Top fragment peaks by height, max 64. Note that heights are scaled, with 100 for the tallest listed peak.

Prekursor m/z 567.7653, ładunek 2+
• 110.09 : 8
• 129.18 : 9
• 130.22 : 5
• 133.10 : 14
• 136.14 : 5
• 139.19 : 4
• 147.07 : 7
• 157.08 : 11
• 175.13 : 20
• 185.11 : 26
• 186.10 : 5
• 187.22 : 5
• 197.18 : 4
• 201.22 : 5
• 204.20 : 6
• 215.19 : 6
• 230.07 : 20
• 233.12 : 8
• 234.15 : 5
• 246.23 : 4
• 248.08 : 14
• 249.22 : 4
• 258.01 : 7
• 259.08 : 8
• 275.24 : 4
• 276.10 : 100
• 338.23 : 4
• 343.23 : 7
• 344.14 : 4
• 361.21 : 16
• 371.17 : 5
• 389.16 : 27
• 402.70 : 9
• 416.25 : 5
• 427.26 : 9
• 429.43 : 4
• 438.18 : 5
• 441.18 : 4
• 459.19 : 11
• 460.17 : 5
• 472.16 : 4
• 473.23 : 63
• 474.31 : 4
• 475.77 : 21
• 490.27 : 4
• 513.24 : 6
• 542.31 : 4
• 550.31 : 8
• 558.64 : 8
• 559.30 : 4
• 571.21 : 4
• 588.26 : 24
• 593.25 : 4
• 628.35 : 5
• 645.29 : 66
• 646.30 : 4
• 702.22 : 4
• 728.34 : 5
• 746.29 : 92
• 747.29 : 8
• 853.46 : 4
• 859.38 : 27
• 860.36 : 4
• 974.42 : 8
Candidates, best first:
1. C[Carbamidomethyl]DITGN[Deamidated]GGALR (prob. 0.95)
Molecular formula: C44H75N15O18S | Explained intensity: 68% | Bonds covered: 8 of 10 | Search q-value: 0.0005 | Observed mass: 1133.516 Da | Order taken from the database: G8-L10
Matched peaks: 175.13 (y1), 416.25 (y4), 473.23 (y5), 588.26 (y6), 645.29 (y7), 746.29 (y8), 859.38 (y9), 974.42 (y10), 276.10 (b2), 389.16 (b3), 490.27 (b4), 157.08 (y1-H2O), 571.21 (y6-NH3), 628.35 (y7-NH3), 728.34 (y8-H2O), 258.01 (b2-H2O), 371.17 (b3-H2O), 472.16 (b4-H2O), 702.22 (b7-NH3), 133.10 (a1), 248.08 (a2), 361.21 (a3), 558.64 (precursor-H2O^2), 474.31 (y5 M+1), 646.30 (y7 M+1), 747.29 (y8 M+1), 860.36 (y9 M+1)

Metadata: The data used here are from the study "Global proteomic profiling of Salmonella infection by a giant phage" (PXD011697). The sample was taken from Salmonella phage SPN3US. Experimental condition: material: cells; medium: M9CA medium with glucose. Proteolytic enzyme: trypsin. Instrument | Orbitrap Fusion Lumos. Fragments were measured at unit resolution, so match them within 0.5 m/z.